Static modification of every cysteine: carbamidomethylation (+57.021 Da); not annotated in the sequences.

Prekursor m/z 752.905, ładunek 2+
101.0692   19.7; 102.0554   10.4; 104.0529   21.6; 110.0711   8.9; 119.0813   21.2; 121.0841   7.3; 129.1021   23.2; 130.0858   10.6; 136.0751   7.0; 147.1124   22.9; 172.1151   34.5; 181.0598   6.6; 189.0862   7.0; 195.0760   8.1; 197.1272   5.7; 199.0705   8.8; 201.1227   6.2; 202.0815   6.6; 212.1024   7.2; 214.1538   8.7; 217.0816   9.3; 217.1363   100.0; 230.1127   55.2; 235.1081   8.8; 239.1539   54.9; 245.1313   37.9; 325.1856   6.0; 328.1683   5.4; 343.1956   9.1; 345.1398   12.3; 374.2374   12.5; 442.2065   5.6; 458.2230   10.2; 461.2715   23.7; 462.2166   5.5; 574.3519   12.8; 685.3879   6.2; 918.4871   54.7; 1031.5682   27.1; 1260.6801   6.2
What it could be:
1) MITQISEQLSNLK | 99%
PTMs: none; Molecular formula: C64H113N17O22S; Explained intensity: 74%; Bonds covered: 7 of 12; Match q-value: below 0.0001; Observed mass: 1503.795 Da; Order not fixed by the main ion series: M1-I2, T3-Q4, S6-Q8, N11-L12
Interpreted peaks: imm Q 101.0692 | imm E 102.0554 | imm M 104.0529 | y1-H2O 129.1021 | y1-NH3 130.0858 | y1 147.1124 | internal SE-CO 189.0862 | internal SE-H2O 199.0705 | internal IS 201.1227 | internal SN 202.0815 | internal TQ-H2O 212.1024 | internal SE 217.0816 | a2 217.1363 | internal TQ 230.1127 | b2 245.1313 | b3-H2O 328.1683 | y6-NH3^2+ 343.1956 | internal SEQ 345.1398 | y3 374.2374 | internal QISE 458.2230 | y4 461.2715 | y5 574.3519 | y6-NH3 685.3879 | y8 918.4871 | y9 1031.5682 | y11 1260.6801

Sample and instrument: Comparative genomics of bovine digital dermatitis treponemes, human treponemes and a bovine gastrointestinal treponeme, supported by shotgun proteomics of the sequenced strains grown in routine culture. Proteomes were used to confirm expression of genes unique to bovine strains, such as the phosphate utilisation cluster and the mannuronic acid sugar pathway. Sample conditions: material: cell pellet. Protease used: trypsin. Analysis was carried out on Q Exactive.